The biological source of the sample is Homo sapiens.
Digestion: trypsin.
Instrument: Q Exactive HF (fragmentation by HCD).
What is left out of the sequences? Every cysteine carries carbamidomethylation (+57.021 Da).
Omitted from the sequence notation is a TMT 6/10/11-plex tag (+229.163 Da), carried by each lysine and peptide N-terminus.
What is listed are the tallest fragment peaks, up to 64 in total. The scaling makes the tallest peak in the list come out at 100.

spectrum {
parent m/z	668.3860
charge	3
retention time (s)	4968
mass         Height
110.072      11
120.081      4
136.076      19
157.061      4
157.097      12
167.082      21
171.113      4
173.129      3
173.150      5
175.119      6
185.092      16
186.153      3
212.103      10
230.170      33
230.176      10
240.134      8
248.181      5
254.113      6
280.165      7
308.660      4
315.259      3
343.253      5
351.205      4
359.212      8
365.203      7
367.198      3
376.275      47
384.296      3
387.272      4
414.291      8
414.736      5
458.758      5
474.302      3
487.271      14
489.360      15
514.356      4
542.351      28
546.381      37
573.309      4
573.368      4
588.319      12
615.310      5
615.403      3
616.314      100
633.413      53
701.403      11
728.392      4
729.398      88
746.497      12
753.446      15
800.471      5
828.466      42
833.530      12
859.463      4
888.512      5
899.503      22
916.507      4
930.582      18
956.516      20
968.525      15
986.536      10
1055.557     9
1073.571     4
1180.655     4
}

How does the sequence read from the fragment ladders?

From precursor m/z 668.3860 and charge 3+, the neutral mass comes to 2002.136 Da.

y ions in order from the C-terminus, measured from water plus a proton (19.018):
y1 376.275: +357.257 = K(+229.16)
y2 489.360: +113.085 = L/I
y3 546.381: +57.021 = G
y4 633.413: +87.032 = S
y5 746.497: +113.084 = L/I
y6 833.530: +87.033 = S
y7 930.582: +97.052 = P
The whole peptide (MH+) lies 1072.56 above the last y ion, matching residues left unassigned

b ions: N-terminus first, starting mass one proton (1.007):
b1 359.212: +358.205 = E with the terminal +229.16
b2 487.271: +128.059 = Q
b3 616.314: +129.043 = E
b4 729.398: +113.084 = L/I
b5 828.466: +99.068 = V
b6 899.503: +71.037 = A
b7 986.536: +87.033 = S
b8 1073.571: +87.035 = S

The peptide in the match is EQEIVASSPSLSGLK, at 2002.135 Da by calculation. Note that the steps do not separate L from I.

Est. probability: 99%
Annotation: 376.275 [y1]; 489.360 [y2]; 546.381 [y3]; 633.413 [y4]; 746.497 [y5]; 833.530 [y6]; 930.582 [y7]; 359.212 [b1]; 487.271 [b2]; 616.314 [b3]; 729.398 [b4]; 828.466 [b5]; 899.503 [b6]; 986.536 [b7]; 1073.571 [b8]; 615.403 [y4-18]; 968.525 [b7-18]; 1055.557 [b8-18]; 588.319 [a3]; 701.403 [a4]; 800.471 [a5]; 157.097 [internal SP-28]; 167.082 [internal SP-18]; 171.113 [internal VA]; 185.092 [internal SP]; 230.170 [tag ion]